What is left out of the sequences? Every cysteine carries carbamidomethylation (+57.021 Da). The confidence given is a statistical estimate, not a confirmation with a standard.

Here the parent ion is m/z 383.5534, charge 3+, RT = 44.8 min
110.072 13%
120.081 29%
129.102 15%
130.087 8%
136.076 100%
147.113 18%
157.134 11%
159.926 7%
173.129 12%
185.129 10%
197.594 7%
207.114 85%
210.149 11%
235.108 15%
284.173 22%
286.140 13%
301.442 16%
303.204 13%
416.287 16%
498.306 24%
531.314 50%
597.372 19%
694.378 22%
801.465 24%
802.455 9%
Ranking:
1) LAYGFVTLHK (0.99)
Elemental formula: C56H85N13O13 | Calculated monoisotopic mass: 1147.6390 Da | Error: -0.5 ppm | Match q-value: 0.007 | Residues the ladder does not order: L1-A2, G4-F5, T7-L8
Matched peaks:
- 110.072: Imm-H
- 120.081: Imm-F
- 129.102: y1-H2O
- 130.087: y1-NH3
- 136.076: Imm-Y
- 147.113: y1
- 157.134: a2
- 185.129: b2
- 207.114: int. AY-CO
- 235.108: int. AY
- 284.173: y2
- 498.306: y4
- 597.372: y5
- 801.465: y7

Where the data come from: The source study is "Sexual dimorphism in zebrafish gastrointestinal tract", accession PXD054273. Sample source (organism): Danio rerio. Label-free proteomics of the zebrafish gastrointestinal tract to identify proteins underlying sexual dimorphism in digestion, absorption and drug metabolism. Sample details: material: gastrointestinal tract. The proteins were cleaved with trypsin. Note that the data were acquired on Q Exactive HF with HCD fragmentation.